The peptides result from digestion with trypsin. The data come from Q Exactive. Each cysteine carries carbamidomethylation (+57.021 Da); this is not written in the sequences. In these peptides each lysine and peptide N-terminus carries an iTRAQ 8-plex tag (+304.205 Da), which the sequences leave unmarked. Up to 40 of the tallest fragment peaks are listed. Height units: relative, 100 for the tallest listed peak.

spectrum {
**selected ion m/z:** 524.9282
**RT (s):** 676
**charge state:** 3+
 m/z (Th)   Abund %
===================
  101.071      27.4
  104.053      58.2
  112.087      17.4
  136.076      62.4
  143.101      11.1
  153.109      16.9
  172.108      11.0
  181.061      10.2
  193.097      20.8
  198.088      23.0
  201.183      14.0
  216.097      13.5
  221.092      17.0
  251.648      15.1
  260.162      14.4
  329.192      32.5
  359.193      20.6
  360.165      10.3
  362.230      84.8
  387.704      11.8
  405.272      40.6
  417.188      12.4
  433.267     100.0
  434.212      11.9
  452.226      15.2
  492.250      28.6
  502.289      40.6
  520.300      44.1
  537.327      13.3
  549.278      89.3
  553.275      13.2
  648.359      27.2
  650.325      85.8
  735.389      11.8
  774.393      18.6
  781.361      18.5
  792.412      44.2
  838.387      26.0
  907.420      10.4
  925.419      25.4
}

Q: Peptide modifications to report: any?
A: Yes, the peptide bears oxidation on M7.

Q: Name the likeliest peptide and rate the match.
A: GASQAGM[Oxidation]TGYGRP, 99%

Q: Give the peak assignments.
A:
- 101.071: imm(Q)
- 104.053: imm(M)
- 112.087: imm(R-NH3)
- 136.076: imm(Y)
- 193.097: internal GY-CO
- 198.088: internal SQ-H2O
- 216.097: internal SQ
- 221.092: internal GY
- 329.192: y3
- 362.230: b1
- 405.272: a2
- 433.267: b2
- 434.212: internal GYGR
- 492.250: y4
- 502.289: b3-H2O
- 520.300: b3
- 549.278: y5
- 648.359: b4
- 650.325: y6
- 907.420: y9-H2O
- 925.419: y9

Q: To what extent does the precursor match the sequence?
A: The deviation from the calculated m/z of 524.9296 is -2.6 ppm.

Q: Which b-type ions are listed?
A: b1, b2, b3 and b4.

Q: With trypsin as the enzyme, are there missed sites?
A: No missed cleavages.